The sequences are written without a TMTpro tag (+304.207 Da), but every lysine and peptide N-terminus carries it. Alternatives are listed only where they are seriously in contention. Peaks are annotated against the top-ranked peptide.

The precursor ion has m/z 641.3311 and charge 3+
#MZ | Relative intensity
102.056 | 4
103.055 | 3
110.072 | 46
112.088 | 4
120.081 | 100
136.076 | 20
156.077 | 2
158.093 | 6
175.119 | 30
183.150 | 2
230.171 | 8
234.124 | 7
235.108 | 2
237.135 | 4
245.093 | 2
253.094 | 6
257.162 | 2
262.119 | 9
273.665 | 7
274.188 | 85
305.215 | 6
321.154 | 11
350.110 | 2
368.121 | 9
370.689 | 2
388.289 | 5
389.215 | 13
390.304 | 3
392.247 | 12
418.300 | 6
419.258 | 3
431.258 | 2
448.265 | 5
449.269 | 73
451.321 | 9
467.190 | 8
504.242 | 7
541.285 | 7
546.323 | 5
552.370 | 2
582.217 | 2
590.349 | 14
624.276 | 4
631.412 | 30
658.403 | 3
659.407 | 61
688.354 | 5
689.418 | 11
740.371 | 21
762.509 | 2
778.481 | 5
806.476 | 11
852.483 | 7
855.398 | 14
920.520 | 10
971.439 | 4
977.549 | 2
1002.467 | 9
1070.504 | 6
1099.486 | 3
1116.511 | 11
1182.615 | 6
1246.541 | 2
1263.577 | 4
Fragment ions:
y(1) +R	175.119
y(2) +V	274.188
y(3) +D	389.215
y(4) +D	504.242
y(5)^2 +H	321.154
y(6) +V	740.371
y(6)^2	370.689
y(7) +D	855.398
y(8) +F	1002.467
y(9) +N	1116.511
y(10) +F	1263.577
b(1) +S	392.247
b(2) +G	449.269
b(3) +P	546.323
b(4) +L	659.407
b(5) +F	806.476
b(6) +N	920.520
b(8) +FD	1182.615
y(1)-NH3	158.093
y(2)-NH3	257.162
y(5)-NH3	624.276
y(9)-NH3	1099.486
b(2)-H2O	431.258
a(4)	631.412
a(5)	778.481
internal FN-CO	234.124
internal VH	237.135
internal HD	253.094
internal FN	262.119
internal HDD	368.121
internal DVHD	467.190
H immonium	110.072
R-NH3 immonium	112.088
F immonium	120.081
tag ion	305.215
Interpretation: SGPLFNFDVHDDVR
Chance of being right: 0.99
Chemical formula: C80[13C]7H129N21[15N]2O26; Calculated mass: 1920.9655 Da; Mass error: +3.1 ppm; Share of listed intensity explained: 81%; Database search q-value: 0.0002; Source protein: Protein FAM50A (Fam50a, Q9WV03); Order not fixed by the main ion series: none

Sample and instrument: The sample was taken from Mus musculus. Digestion: trypsin. The instrument was Q Exactive HF, and the fragmentation method was HCD.